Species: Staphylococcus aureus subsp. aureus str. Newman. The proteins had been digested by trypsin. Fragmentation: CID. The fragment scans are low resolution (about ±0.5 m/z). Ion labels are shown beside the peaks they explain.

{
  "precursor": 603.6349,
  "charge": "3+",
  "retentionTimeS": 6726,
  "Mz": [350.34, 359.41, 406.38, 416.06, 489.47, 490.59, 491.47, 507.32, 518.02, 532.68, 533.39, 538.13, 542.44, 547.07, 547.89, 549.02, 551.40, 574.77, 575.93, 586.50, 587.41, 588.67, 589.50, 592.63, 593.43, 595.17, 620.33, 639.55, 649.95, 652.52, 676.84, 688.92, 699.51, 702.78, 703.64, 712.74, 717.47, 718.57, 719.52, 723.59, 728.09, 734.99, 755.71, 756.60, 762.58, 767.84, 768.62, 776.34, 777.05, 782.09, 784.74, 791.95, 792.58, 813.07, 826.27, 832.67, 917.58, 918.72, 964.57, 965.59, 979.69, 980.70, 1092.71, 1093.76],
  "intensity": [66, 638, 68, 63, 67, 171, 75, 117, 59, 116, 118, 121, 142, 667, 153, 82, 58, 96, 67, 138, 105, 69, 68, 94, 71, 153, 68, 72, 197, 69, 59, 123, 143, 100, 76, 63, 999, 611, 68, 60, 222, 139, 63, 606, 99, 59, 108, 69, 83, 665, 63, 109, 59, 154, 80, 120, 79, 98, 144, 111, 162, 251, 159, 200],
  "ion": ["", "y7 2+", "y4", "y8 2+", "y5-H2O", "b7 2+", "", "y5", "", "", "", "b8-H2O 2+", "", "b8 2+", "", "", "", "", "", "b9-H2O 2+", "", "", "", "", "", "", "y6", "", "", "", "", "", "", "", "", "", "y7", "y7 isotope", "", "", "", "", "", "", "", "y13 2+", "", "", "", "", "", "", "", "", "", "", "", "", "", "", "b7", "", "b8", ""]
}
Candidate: KFEWMEQLPLTSN(+0.98)GK (confidence 0.65); or something unlisted (confidence 0.35)
Observed mass: 1807.883 Da